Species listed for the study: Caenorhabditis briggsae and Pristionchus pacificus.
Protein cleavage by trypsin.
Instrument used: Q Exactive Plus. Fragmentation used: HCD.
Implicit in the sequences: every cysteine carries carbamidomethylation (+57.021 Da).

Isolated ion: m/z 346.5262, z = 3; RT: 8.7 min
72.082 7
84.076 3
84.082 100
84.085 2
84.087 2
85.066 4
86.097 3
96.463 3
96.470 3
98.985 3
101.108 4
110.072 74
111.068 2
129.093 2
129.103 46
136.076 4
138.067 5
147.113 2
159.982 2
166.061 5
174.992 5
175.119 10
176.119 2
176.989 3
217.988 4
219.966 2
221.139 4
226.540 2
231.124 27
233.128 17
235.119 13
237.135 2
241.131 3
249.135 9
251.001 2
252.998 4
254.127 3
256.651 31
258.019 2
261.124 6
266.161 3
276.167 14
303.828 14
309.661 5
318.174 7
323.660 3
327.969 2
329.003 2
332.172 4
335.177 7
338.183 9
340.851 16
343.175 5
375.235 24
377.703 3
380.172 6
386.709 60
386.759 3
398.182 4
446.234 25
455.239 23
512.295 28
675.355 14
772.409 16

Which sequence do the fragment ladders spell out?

The precursor ion (m/z 346.5262, charge 3+) has a neutral mass of 1036.557 Da.

y ladder, read from the C-terminal end, beginning with water plus a proton (19.018):
y1 175.119: +156.101 = R
y2 276.167: +101.048 = T
y3 375.235: +99.068 = V
y4 512.295: +137.060 = H
y5 675.355: +163.060 = Y
y6 772.409: +97.054 = P
Mass difference, last y ion to MH+: 265.16 = a gap that could be H + K

What the steps support is [265.16]PYHVTR; they leave the rest open.

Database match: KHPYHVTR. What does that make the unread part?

265.16 Da is KH, whose residues add up to 265.154.
Peptide mass: 1036.557 Da (calculated).

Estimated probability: 0.99
Ion assignments: 175.119 y1 | 276.167 y2 | 375.235 y3 | 512.295 y4 | 256.651 y4^2 | 675.355 y5 | 338.183 y5^2 | 772.409 y6 | 386.709 y6^2 | 455.239 y7^2 | 303.828 y7^3 | 266.161 b2 | 332.172 b5^2 | 377.703 y6-H2O^2 | 446.234 y7-H2O^2 | 249.135 b2-NH3 | 323.660 b5-NH3^2 | 101.108 a1 | 340.851 precursor-NH3^3 | 233.128 internal PY-CO | 235.119 internal HP | 237.135 internal HV | 261.124 internal PY | 398.182 internal HPY | 72.082 immonium V | 84.082 immonium K-NH3 | 110.072 immonium H | 136.076 immonium Y